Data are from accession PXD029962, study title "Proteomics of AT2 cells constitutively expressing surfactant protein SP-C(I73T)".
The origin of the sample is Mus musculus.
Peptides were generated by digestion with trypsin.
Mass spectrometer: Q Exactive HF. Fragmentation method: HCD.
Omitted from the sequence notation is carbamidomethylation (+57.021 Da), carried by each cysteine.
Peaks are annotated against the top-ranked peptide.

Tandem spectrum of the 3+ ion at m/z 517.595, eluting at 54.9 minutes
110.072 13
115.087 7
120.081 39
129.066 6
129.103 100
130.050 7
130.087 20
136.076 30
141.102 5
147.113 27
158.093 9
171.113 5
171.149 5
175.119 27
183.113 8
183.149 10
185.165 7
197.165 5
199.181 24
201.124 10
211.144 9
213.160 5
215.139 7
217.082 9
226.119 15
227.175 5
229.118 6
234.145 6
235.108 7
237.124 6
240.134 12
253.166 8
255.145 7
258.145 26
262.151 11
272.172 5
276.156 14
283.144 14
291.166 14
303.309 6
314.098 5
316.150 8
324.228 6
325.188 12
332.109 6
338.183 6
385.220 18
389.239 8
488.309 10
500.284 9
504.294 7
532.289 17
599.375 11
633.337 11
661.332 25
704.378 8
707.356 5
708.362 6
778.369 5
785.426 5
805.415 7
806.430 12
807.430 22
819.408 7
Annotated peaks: 147.11 [y1 +K], 276.16 [y2 +E], 389.24 [y3 +I], 488.31 [y4 +V], 704.38 [y6 +SE], 819.41 [y7 +D], 385.22 [b3 +LRD], 532.29 [b4 +F], 661.33 [b5 +E], 129.10 [y1-H2O], 130.09 [y1-NH3], 258.15 [y2-H2O], 253.17 [b2-NH3], 504.29 [a4], 633.34 [a5], 314.10 [internal DSE-H2O], 316.15 [internal SEV], 332.11 [internal DSE], 120.08 [immonium F]
Leading candidate: LRDFEADSEVIEK
Probability correct: 99%
PTMs: none | Chemical formula: C67H107N17O25 | Cleavages seen: 9 of 12 | Residues the ladder does not order: L1-D3, S8-E9